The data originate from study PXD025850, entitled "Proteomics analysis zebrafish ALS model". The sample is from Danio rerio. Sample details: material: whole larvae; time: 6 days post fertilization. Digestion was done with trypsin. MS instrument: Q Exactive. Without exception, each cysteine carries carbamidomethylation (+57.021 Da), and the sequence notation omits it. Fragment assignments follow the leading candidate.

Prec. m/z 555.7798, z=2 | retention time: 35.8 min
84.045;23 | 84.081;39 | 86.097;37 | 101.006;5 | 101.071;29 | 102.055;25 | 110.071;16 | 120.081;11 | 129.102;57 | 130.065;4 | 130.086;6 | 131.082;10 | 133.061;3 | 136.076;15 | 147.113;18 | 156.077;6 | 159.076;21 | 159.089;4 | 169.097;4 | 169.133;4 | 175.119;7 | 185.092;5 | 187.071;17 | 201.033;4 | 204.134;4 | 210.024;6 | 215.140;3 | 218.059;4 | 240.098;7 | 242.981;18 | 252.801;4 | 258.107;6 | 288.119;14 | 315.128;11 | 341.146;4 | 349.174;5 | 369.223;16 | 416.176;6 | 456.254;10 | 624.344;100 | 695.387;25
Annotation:
84.045 imm(E-H2O)
101.071 imm(Q)
102.055 imm(E)
131.082 a2
159.076 b2
175.119 y1
288.119 b3
315.128 GEQ internal
369.223 y3
416.176 b4
456.254 y4
624.344 y6
695.387 y7
Sequence: TGEQAPASPPR
Confidence in the match: 99%
Error: -1.3 ppm
Intensity explained: 48%
Bonds covered: 7 of 10
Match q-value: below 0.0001
Precursor neutral mass: 1109.545 Da
Residues the ladder does not order: T1-G2, P6-A7